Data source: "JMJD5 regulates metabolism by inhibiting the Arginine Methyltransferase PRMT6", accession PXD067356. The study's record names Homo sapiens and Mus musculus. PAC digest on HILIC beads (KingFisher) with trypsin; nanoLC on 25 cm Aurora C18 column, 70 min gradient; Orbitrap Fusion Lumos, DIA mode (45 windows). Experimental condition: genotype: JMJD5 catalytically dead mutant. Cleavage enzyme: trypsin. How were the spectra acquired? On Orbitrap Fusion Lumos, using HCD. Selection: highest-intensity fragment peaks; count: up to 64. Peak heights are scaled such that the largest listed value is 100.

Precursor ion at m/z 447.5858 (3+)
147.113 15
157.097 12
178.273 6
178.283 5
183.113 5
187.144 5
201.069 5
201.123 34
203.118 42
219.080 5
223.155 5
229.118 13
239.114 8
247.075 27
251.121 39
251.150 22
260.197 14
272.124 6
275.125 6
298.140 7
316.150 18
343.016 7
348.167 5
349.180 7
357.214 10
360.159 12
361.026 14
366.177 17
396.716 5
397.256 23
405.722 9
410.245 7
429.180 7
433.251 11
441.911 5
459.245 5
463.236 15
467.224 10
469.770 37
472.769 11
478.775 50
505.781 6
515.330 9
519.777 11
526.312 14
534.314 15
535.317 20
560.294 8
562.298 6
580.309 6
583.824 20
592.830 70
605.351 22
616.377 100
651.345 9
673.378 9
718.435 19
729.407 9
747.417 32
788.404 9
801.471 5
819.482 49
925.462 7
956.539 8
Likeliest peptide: (+43.01)-LDIHTLAHHLK (fairly confident, 85%)
Calculated mass: 1339.7361 Da
Matched intensity: 52%
Backbone bonds with an ion: 10 of 10
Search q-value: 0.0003
Observed mass: 1339.736 Da
Stretches of unproven order: none
Ions assigned:
* 147.113 = y1
* 157.097 = b1
* 201.123 = int DI-CO
* 223.155 = int IH-CO
* 229.118 = int DI
* 239.114 = int HT
* 251.150 = int IH
* 260.197 = y2
* 272.124 = b2
* 275.125 = int HH
* 357.214 = a3
* 366.177 = int DIH
* 397.256 = y3
* 410.245 = y7²⁺
* 441.911 = parent-NH3³⁺
* 459.245 = int LAHH
* 467.224 = int DIHT
* 469.770 = y8-H2O²⁺
* 478.775 = y8²⁺
* 526.312 = y9-H2O²⁺
* 534.314 = y4
* 535.317 = y9²⁺
* 583.824 = y10-H2O²⁺
* 592.830 = y10²⁺
* 605.351 = y5
* 718.435 = y6
* 801.471 = y7-H2O
* 819.482 = y7
* 956.539 = y8